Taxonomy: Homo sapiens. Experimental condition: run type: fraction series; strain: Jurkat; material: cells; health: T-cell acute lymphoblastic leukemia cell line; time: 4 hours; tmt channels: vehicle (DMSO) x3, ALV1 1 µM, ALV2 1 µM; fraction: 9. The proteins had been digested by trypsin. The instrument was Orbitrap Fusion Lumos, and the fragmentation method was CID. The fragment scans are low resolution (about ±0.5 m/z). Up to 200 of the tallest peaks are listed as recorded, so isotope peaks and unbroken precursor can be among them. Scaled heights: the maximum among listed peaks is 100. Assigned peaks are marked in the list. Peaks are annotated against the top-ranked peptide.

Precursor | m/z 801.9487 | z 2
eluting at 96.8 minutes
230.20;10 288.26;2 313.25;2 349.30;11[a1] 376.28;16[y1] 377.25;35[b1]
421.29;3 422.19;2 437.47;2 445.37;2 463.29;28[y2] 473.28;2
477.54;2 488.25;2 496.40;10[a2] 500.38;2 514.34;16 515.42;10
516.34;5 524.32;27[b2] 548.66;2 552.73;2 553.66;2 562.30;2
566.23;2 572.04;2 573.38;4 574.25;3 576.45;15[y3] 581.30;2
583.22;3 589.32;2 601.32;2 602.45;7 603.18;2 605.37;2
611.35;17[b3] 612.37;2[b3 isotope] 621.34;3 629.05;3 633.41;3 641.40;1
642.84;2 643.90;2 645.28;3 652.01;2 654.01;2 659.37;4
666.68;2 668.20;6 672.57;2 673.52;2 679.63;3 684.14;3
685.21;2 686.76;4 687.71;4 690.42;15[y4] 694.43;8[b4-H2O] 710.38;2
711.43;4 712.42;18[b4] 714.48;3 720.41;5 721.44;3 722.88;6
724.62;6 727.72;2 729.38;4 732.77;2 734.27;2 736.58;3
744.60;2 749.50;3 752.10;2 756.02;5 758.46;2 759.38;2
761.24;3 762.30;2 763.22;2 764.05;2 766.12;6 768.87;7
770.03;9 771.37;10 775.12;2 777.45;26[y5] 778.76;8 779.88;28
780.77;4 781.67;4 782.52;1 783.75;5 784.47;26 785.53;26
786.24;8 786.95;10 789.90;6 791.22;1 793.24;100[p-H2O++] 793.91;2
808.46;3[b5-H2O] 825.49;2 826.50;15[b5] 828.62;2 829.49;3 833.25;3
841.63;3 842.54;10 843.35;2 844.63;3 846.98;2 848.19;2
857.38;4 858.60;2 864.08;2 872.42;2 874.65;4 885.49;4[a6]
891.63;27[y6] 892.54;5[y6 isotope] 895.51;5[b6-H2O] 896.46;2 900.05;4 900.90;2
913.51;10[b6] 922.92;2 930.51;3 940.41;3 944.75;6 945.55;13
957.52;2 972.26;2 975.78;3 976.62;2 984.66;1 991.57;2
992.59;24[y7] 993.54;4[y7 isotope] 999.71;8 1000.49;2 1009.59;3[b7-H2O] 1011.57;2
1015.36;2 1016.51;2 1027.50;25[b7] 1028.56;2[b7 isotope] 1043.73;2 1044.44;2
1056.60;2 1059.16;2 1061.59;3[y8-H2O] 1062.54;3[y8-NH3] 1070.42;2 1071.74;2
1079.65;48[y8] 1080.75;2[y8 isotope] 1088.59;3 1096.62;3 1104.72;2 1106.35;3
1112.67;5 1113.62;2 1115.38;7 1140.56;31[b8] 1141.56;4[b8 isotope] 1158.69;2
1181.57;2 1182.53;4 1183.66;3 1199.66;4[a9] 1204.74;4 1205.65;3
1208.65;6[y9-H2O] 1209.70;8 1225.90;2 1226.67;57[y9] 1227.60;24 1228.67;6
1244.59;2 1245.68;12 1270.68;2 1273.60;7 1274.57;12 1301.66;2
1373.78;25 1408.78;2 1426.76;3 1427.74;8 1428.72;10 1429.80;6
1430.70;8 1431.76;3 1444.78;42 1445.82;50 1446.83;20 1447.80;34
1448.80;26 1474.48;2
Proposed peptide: [TMT6plex]-FFSTNSNLSK[TMT6plex] (confident)
Modified residues: a TMT 6/10/11-plex tag on the N-terminus and a TMT 6/10/11-plex tag on K10 | Formula: C67[13C]8H117N15[15N]2O21 | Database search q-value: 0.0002 | Protein match: PR domain zinc finger protein 15 (PRDM15, P57071) | Protein positions: 468-477 | Order not fixed by the main ion series: none